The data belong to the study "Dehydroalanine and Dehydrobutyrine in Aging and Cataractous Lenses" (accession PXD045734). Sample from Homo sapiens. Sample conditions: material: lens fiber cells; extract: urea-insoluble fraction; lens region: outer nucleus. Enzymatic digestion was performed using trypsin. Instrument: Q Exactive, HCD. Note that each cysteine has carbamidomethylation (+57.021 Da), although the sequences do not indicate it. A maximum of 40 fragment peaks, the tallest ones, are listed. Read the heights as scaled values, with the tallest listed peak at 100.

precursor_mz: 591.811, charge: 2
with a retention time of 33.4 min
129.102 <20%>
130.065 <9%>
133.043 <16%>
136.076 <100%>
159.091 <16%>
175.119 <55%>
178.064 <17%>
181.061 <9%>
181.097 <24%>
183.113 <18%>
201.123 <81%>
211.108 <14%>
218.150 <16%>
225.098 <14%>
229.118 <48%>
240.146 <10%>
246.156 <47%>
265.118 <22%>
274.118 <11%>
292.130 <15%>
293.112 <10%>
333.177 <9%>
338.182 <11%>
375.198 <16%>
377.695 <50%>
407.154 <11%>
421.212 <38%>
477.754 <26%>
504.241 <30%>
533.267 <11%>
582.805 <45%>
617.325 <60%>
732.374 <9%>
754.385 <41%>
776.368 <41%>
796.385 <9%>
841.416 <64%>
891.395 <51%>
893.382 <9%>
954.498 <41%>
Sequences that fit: {"EVLSHLQ[+0.9840]AQ[+0.9840]R": "99%"}
PTMs: deamidation on Q7 and deamidation on Q9
Intensity explained: 55%
Bond coverage: 7 of 9
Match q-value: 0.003
Observed mass: 1181.607 Da
Order not fixed by the main ion series: E1-V2, A8-Q9
Interpreted peaks:
y1+: 175.119
y3+: 375.198
y4+: 504.241
y5+: 617.325
y6+: 754.385
y6++: 377.695
y7+: 841.416
y7++: 421.212
y8+: 954.498
y8++: 477.754
b2+: 229.118
b2-H2O+: 211.108
a2+: 201.123
p-H2O++: 582.805
internal-SH: 225.098
internal-LSH: 338.182